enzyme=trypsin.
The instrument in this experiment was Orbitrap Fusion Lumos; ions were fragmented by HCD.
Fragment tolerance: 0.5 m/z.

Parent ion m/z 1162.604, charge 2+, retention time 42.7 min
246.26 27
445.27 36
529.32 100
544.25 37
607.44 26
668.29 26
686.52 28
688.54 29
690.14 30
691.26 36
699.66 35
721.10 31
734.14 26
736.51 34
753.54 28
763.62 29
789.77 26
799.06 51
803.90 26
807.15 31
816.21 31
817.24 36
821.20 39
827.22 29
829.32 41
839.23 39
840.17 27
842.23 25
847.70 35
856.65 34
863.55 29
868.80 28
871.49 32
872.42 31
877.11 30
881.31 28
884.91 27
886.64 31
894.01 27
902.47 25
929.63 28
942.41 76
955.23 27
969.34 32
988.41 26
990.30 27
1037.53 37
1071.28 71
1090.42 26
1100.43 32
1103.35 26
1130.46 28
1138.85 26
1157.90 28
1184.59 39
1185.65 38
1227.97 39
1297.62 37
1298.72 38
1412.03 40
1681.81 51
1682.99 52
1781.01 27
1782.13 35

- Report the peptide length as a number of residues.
  Number of residues: 23.

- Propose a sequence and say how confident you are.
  {"SEDLVVGDVILLEAGDAVPADAR": "99%"}

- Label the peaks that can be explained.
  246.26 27 y2
445.27 36 b4
529.32 100 y5
544.25 37 b5
607.44 26 n/a
668.29 26 n/a
686.52 28 n/a
688.54 29 n/a
690.14 30 n/a
691.26 36 n/a
699.66 35 y7
721.10 31 n/a
734.14 26 n/a
736.51 34 n/a
753.54 28 n/a
763.62 29 n/a
789.77 26 n/a
799.06 51 n/a
803.90 26 y16-H2O^2+
807.15 31 n/a
816.21 31 n/a
817.24 36 n/a
821.20 39 n/a
827.22 29 n/a
829.32 41 n/a
839.23 39 n/a
840.17 27 n/a
842.23 25 n/a
847.70 35 n/a
856.65 34 n/a
863.55 29 n/a
868.80 28 n/a
871.49 32 y9
872.42 31 n/a
877.11 30 n/a
881.31 28 n/a
884.91 27 n/a
886.64 31 n/a
894.01 27 n/a
902.47 25 n/a
929.63 28 n/a
942.41 76 y10
955.23 27 n/a
969.34 32 n/a
988.41 26 n/a
990.30 27 n/a
1037.53 37 n/a
1071.28 71 y11
1090.42 26 n/a
1100.43 32 n/a
1103.35 26 n/a
1130.46 28 n/a
1138.85 26 n/a
1157.90 28 n/a
1184.59 39 y12
1185.65 38 n/a
1227.97 39 n/a
1297.62 37 y13
1298.72 38 y13 isotope
1412.03 40 n/a
1681.81 51 y17
1682.99 52 y17 isotope
1781.01 27 y18
1782.13 35 y18 isotope

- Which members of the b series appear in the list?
  b4 and b5.